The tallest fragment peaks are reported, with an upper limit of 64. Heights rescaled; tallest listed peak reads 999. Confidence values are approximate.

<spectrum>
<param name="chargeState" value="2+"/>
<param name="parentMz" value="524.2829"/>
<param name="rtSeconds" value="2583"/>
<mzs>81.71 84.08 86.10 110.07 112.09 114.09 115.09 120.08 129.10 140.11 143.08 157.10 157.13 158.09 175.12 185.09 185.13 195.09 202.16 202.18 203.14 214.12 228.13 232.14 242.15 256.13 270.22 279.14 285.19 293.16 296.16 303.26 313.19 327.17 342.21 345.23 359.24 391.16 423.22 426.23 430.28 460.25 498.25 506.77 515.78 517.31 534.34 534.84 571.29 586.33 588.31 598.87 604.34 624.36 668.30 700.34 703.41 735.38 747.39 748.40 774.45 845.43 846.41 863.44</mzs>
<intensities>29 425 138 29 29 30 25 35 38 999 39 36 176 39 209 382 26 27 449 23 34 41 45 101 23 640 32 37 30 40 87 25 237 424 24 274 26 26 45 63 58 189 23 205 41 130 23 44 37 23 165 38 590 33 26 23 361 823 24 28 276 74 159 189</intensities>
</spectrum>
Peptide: K[Propionyl]QFQDLGR, high, 85%
Elemental formula: C46H74N14O14
Source protein: Probable ATP-dependent RNA helicase DDX23 (DDX23, Q9BUQ8)
Location: 196-203
Order taken from the database: none
Annotation: {"735.38": "y6", "345.23": "y3", "313.19": "b2", "175.12": "y1", "460.25": "b3", "863.44": "y7", "157.13": "a1", "588.31": "b4", "846.41": "y7-NH3", "86.10": "imm(L/I)", "232.14": "y2", "296.16": "b2-NH3", "845.43": "y7-H2O", "423.22": "y7-H2O 2+", "158.09": "y1-NH3", "571.29": "b4-NH3", "120.08": "imm(F)", "285.19": "a2", "112.09": "imm(R-NH3)", "391.16": "internal-FQD"}

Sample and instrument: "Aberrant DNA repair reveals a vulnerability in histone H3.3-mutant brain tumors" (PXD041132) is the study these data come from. In terms of species, the sample is from Homo sapiens. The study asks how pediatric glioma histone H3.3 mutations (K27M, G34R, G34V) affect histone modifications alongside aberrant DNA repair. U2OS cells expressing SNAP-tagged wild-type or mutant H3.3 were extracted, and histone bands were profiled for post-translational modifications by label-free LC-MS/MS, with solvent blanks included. Sample conditions: strain: U2OS; material: cells (histone gel bands from total extract). Proteins were digested with trypsin. Mass spectrometer: Q Exactive HF. Fragmentation method: HCD.